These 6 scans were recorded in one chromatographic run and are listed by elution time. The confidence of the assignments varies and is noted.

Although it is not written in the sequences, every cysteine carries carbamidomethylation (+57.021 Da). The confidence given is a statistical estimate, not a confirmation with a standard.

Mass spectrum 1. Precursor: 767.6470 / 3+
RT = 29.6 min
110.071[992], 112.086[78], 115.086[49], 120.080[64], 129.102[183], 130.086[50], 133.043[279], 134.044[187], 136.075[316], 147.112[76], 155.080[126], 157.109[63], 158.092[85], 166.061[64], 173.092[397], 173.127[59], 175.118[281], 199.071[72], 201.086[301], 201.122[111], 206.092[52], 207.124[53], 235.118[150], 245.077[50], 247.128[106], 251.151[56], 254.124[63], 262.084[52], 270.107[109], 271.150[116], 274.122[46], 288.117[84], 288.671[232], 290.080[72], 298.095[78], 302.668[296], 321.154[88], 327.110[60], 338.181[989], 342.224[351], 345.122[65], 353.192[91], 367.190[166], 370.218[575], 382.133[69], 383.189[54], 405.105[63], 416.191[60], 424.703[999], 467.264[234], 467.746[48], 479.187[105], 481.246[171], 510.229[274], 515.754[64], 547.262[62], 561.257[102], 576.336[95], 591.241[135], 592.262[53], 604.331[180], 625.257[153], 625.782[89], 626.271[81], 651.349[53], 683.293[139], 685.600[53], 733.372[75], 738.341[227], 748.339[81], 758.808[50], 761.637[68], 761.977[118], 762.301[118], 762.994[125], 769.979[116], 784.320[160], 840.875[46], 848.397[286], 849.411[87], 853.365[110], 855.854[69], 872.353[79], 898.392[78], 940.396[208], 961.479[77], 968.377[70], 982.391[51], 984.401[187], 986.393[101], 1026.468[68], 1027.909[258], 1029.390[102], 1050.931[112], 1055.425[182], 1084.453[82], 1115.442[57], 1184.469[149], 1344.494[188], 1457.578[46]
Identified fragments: 110.07 is immonium H; 173.09 is a2; 201.09 is b2; 133.04 is immonium C(cam); 1027.91 is b18^2; 134.04 is y1; 591.24 is y5; 761.98 is parent-17^3; 1050.93 is y18^2; 270.11 is b3-18; 247.13 is y2; 986.39 is y9; 288.12 is b3; 1084.45 is b19^2; 872.35 is y8; 898.39 is b8; 968.38 is y9-18; 855.85 is b15^2; 761.64 is parent-18^3; 1026.47 is b9; 345.12 is int PSC; 327.11 is int PSC-18; 1115.44 is y10; 383.19 is b4-18; 651.35 is b6; 758.81 is b13^2
Candidate peptides:
1. AESLIHCSQCENSGHPSCLD (99%)
PTMs: only the fixed ones
Calculated mass: 2299.9256 Da
Error: -2.8 ppm
From protein: PHD finger protein 10 (PHF10, Q8WUB8)
Precursor neutral mass: 2299.919 Da

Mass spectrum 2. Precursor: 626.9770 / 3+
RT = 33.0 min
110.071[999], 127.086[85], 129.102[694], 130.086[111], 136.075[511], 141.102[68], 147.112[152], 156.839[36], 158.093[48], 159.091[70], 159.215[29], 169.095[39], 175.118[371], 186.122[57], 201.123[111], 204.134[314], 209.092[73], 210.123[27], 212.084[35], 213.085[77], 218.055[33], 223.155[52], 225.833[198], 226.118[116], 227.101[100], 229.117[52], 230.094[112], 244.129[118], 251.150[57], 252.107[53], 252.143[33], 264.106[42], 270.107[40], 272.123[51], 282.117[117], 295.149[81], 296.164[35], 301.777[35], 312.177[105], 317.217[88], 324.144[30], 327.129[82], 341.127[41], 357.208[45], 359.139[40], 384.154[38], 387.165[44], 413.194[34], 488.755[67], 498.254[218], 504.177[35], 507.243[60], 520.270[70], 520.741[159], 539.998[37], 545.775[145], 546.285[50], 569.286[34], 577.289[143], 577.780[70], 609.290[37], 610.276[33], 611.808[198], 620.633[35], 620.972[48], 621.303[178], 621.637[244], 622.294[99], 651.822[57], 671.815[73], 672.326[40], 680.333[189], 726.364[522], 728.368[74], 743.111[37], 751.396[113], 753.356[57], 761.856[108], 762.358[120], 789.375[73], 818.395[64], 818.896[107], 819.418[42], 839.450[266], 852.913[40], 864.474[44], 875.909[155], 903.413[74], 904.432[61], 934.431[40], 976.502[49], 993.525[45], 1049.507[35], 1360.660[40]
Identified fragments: 110.07 is immonium H; 726.36 is y5; 136.08 is immonium Y; 175.12 is y1; 839.45 is y6; 621.64 is parent-17^3+i; 498.25 is y3; 680.33 is y11^2; 621.30 is parent-17^3; 520.74 is b9^2; 875.91 is y14^2; 545.78 is y8^2; 577.29 is b5; 762.36 is y12^2+i; 244.13 is b2; 226.12 is b2-18; 201.12 is int DL-28; 761.86 is y12^2; 818.90 is y13^2+i; 312.18 is y2; 227.10 is b2-17; 327.13 is int PDN; 295.15 is y2-17; 213.09 is int PD; 903.41 is b8; 671.82 is y11-17^2; 789.38 is b7; 159.09 is immonium W; 520.27 is b4; 488.76 is y7^2; 818.40 is y13^2; 651.82 is y10^2; 753.36 is y12-17^2; 251.15 is int HL; 252.11 is int NH; 223.16 is int HL-28; 229.12 is int DL; 976.50 is y7; 620.97 is parent-18^3; 158.09 is y1-17; 357.21 is b3; 270.11 is int GPD; 852.91 is b14^2; 609.29 is y4-18; 610.28 is y4-17; 324.14 is int WH
Candidate peptides:
1. KDLYGPDNHLVEWHR (99%)
PTMs: none
Calculated mass: 1877.9173 Da
Error: -4.3 ppm
Precursor neutral mass: 1877.909 Da

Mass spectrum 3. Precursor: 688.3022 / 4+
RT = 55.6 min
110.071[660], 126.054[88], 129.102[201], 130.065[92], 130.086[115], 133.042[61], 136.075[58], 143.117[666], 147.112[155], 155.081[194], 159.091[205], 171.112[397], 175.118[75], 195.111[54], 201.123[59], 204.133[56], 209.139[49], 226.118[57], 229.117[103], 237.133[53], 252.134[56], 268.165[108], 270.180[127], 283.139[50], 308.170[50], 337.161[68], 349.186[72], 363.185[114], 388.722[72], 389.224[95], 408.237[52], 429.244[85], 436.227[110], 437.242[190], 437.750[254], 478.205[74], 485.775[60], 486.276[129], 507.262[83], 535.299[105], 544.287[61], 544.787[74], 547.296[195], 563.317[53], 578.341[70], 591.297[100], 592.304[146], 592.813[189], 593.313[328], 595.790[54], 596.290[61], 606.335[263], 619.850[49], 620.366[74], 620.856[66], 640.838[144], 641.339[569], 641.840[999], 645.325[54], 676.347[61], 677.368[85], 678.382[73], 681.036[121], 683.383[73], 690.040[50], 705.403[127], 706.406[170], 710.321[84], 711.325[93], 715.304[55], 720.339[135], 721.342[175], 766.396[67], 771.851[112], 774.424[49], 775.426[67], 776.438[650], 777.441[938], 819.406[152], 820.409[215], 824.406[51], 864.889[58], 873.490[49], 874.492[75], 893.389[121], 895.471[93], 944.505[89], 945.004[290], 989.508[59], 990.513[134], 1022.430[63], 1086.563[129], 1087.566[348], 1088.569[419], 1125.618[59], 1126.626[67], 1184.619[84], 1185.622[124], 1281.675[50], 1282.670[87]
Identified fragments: 110.07 is immonium H; 159.09 is immonium W; 547.30 is y4; 893.39 is y7; 771.85 is b14^2; 175.12 is y1; 1022.43 is y8; 133.04 is immonium C(cam); 864.89 is b15^2; 136.08 is immonium Y; 715.30 is b13^2
Candidate peptides:
1. TEHGGKDVYPGQCLWEGCEPFQR (90%)
PTMs: only the fixed ones
Calculated mass: 2749.2013 Da
Error: -7.9 ppm
From protein: AT-rich interactive domain-containing protein 2 (ARID2, Q68CP9)
Precursor neutral mass: 2749.180 Da

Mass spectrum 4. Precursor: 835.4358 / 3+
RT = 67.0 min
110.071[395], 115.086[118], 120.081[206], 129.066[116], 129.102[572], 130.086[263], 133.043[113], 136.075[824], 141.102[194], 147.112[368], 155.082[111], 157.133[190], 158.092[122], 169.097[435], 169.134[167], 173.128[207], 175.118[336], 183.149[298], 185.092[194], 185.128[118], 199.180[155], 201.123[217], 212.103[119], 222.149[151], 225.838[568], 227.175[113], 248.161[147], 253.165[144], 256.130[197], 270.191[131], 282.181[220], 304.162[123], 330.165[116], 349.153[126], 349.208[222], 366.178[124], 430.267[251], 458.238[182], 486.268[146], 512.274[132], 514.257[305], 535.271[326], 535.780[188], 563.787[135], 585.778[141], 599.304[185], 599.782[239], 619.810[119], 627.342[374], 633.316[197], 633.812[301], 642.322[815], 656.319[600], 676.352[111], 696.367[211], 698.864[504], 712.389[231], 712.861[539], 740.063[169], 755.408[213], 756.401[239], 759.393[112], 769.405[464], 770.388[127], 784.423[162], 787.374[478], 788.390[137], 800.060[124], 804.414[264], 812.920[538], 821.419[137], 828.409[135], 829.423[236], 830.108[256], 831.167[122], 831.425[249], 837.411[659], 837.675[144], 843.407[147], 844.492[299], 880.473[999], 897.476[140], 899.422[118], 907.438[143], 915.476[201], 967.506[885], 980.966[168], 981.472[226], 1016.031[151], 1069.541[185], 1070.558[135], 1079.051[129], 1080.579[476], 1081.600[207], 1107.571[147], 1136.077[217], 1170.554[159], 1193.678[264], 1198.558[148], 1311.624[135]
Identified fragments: 880.47 is y8; 967.51 is y9; 136.08 is immonium Y; 656.32 is b11^2; 129.10 is y1-18; 712.86 is b12^2; 812.92 is b14^2; 787.37 is b6; 1080.58 is y10; 769.41 is b13^2; 169.10 is int PA; 627.34 is b5; 147.11 is y1; 514.26 is b4; 1193.68 is y11; 804.41 is b14-17^2; 130.09 is y1-17; 599.78 is b10^2; 829.42 is parent-18^3; 712.39 is y6; 349.21 is y3; 282.18 is int PAL; 201.12 is int LS; 173.13 is int LS-28; 915.48 is b7; 256.13 is int SPA; 141.10 is int PA-28; 185.09 is int SP; 157.13 is int AL-28; 599.30 is y5; 1069.54 is b19-18^2; 458.24 is b7^2; 1170.55 is a10; 199.18 is int IL-28; 1198.56 is b10; 248.16 is y2; 486.27 is a4; 253.17 is b2-17; 897.48 is b7-18; 1311.62 is b11; 512.27 is y4; 270.19 is b2; 185.13 is int AL; 133.04 is immonium C(cam); 227.18 is int IL
Candidate peptides:
1. IRDELCKN[-17.0265]GEILLSPALSYTTK (70%)
Precursor neutral mass: 2503.286 Da

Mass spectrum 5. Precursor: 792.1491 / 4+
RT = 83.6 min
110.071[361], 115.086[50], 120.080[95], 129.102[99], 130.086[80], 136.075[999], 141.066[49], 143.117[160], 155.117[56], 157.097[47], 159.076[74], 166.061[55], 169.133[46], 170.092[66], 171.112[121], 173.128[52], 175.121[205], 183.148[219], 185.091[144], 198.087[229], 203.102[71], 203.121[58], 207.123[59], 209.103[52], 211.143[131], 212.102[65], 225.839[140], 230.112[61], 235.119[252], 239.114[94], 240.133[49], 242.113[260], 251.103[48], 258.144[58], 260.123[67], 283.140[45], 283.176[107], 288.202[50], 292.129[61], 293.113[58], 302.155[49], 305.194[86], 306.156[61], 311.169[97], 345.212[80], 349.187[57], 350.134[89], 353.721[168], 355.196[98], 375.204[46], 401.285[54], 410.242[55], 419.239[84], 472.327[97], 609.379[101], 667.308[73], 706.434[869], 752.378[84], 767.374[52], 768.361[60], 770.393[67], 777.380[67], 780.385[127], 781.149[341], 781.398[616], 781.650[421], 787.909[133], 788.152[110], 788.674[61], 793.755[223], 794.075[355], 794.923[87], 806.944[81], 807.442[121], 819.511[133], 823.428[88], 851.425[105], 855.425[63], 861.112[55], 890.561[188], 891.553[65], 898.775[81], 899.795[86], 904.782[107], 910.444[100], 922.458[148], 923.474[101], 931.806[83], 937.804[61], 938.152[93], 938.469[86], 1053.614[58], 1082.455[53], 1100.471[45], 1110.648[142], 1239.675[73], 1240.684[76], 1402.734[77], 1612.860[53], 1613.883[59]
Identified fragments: no assignments
Candidate peptides: no confident match
Precursor neutral mass: 3164.567 Da

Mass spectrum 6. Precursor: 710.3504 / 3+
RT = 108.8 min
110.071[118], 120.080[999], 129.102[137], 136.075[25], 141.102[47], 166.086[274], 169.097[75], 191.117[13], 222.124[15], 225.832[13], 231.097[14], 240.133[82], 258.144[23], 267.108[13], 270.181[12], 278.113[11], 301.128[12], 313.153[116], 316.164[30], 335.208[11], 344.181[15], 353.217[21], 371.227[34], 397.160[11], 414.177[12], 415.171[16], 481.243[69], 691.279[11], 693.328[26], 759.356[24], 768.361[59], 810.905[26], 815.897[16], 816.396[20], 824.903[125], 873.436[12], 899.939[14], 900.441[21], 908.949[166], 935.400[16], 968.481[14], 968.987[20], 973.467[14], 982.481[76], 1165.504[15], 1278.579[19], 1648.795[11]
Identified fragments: 120.08 is immonium F; 166.09 is y1; 908.95 is b15^2; 824.90 is b13^2; 110.07 is immonium H; 313.15 is y2; 240.13 is b2-18; 982.48 is b16^2; 169.10 is int PA; 481.24 is y4; 768.36 is b12^2; 141.10 is int PA-28; 371.23 is b3; 316.16 is int PAF; 136.08 is immonium Y; 759.36 is b12-18^2; 258.14 is b2; 353.22 is b3-18; 900.44 is b15-17^2; 816.40 is b13-17^2; 815.90 is b13-18^2; 415.17 is int HYN; 344.18 is int LTE; 231.10 is int TE; 899.94 is b15-18^2; 973.47 is b16-18^2; 267.11 is int EH; 301.13 is int HY; 873.44 is b14^2; 414.18 is int FEH; 1648.80 is b13; 278.11 is int YN
Candidate peptides:
1. EKLTELMFEHYNIPAFF (90%)
PTMs: none
Calculated mass: 2128.0339 Da
Error: -2.1 ppm
From protein: Actin-like protein 6A (ACTL6A, O96019)
Precursor neutral mass: 2128.029 Da

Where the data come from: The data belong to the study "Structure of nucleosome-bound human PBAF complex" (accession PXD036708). organism=Homo sapiens. Experimental condition: strain: Expi293F; material: purified recombinant PBAF complex bound to acetylated nucleosome; treatment: DSS cross-linking with ADP-BeF3. Enzyme: trypsin. Spectra from Q Exactive, fragmentation method HCD.